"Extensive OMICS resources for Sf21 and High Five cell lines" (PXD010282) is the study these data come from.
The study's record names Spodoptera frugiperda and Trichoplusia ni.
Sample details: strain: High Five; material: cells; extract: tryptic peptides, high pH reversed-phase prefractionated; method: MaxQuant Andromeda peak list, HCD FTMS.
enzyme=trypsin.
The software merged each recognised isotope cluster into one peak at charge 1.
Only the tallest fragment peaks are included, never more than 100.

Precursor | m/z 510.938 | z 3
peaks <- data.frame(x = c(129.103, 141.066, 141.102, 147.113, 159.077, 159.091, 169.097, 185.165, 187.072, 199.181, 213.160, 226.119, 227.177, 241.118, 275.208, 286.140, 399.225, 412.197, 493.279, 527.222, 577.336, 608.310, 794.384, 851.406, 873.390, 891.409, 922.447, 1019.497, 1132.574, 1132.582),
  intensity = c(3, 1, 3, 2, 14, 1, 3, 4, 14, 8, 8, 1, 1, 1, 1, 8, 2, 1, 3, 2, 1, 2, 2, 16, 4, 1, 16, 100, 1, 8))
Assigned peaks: 147.11 = y(1) +K, 275.21 = y(2) +K, 493.28 = y(4) +SM, 608.31 = y(5) +D, 794.38 = y(6) +W, 851.41 = y(7) +G, 922.45 = y(8) +A, 1019.50 = y(9) +P, 1132.58 = y(10) +I, 187.07 = b(2) +DA, 286.14 = b(3) +V, 399.23 = b(4) +L, 129.10 = y(1)-H2O, 159.08 = a(2), 141.10 = internal-PA-CO, 169.10 = internal-PA, 185.17 = internal-VL-CO, 199.18 = internal-LI-CO, 213.16 = internal-VL, 226.12 = internal-PAG, 227.18 = internal-LI, 412.20 = internal-PAGW, 527.22 = internal-PAGWD, 159.09 = Imm-W
Ranking:
#1 DAVLIPAGWDSMKK (prob. 99%)
Modified residues: none | Elemental formula: C69H111N17O20S | Monoisotopic mass: 1529.7912 Da | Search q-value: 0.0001 | Neutral mass: 1529.792 Da | Order taken from the database: D1-A2, S11-M12